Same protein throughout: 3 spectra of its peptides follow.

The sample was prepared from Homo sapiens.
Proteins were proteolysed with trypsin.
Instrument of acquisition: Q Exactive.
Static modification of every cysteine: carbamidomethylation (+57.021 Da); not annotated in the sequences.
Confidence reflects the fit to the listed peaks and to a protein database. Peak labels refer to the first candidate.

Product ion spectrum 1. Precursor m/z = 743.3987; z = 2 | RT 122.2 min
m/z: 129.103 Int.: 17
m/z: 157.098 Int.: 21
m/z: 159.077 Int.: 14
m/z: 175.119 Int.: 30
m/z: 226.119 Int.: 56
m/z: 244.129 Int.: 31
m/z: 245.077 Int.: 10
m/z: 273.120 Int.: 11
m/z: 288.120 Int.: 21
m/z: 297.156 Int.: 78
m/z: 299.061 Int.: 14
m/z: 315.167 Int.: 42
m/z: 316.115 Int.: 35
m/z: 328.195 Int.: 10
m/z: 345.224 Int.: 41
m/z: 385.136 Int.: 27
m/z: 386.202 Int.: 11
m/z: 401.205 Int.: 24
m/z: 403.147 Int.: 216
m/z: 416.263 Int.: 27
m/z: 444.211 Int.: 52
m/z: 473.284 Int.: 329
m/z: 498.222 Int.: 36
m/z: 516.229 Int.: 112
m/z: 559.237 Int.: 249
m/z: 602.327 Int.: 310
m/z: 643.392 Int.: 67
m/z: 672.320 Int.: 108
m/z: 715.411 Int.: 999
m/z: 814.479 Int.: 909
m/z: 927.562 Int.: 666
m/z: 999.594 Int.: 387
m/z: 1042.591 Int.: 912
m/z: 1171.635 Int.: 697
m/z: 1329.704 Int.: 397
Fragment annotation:
mz,ion
129.103,a1
157.098,b1
159.077,internal SA
175.119,y1
226.119,b2-H2O
244.129,b2
245.077,internal ED
288.120,internal SAE
297.156,b3-H2O
315.167,b3
316.115,internal AED
328.195,y3-NH3
345.224,y3
403.147,internal SAED
416.263,y4
444.211,b4
473.284,y5
559.237,b5
602.327,y6
672.320,b6
715.411,y7
814.479,y8
927.562,y9
1042.591,y10
1171.635,y11
1329.704,y13
First choice: [+43.0058]-LSAEDLVLEGAGLR (confidence 0.90)

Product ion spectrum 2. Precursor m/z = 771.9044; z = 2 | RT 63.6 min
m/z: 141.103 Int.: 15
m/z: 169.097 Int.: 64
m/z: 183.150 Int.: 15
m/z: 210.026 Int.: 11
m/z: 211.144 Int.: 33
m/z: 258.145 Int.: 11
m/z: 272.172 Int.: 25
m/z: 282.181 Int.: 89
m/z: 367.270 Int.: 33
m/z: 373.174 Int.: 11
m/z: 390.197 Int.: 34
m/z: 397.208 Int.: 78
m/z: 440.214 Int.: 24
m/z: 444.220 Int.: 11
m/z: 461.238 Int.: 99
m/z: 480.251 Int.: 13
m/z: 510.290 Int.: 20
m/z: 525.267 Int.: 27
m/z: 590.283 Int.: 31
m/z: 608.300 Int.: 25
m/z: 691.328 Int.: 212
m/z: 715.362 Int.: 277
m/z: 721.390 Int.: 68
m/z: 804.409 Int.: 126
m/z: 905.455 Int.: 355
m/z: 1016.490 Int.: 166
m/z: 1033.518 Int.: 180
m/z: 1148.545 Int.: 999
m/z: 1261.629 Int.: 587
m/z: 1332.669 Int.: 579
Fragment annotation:
mz,ion
141.103,internal PA-CO
169.097,internal PA
183.150,a2
211.144,b2
258.145,y2-H2O
282.181,b3
373.174,y3-NH3
390.197,y3
397.208,internal PAIN[+0.9840]
444.220,y8-H2O++
461.238,y4
510.290,b5
525.267,internal PAIN[+0.9840]Q
590.283,y5
691.328,y6
715.362,y13++
721.390,b7-H2O
804.409,y7
905.455,y8
1016.490,y9-NH3
1033.518,y9
1148.545,y10
1261.629,y11
1332.669,y12
First choice: IPAIN[+0.9840]QTITEANEK (confidence 0.99)

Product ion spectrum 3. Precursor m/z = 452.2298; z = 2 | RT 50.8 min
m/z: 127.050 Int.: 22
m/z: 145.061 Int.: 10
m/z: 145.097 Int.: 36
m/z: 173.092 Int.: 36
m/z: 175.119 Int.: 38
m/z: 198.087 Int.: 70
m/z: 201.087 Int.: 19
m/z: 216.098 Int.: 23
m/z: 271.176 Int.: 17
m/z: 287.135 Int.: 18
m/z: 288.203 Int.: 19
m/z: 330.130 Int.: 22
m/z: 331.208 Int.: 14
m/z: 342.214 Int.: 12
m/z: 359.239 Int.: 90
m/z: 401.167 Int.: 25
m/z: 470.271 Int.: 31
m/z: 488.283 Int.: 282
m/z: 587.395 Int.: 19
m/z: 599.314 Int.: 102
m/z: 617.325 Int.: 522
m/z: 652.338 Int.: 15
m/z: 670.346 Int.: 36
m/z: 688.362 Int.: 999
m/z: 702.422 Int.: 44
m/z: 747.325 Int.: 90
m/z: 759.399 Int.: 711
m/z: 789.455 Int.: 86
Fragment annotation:
mz,ion
145.061,b1
173.092,internal AE-CO
175.119,y1
198.087,b2-H2O
201.087,internal AE
216.098,b2
271.176,y2-NH3
287.135,b3
288.203,y2
330.130,internal AEE
342.214,y3-NH3
359.239,y3
401.167,internal AAEE
470.271,y4-H2O
488.283,y4
599.314,y5-H2O
617.325,y5
670.346,y6-H2O
688.362,y6
759.399,y7
First choice: [+43.0058]-TAAEEALR (confidence 0.90)

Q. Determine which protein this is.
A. Laminin subunit gamma-1 (LAMC1, P11047).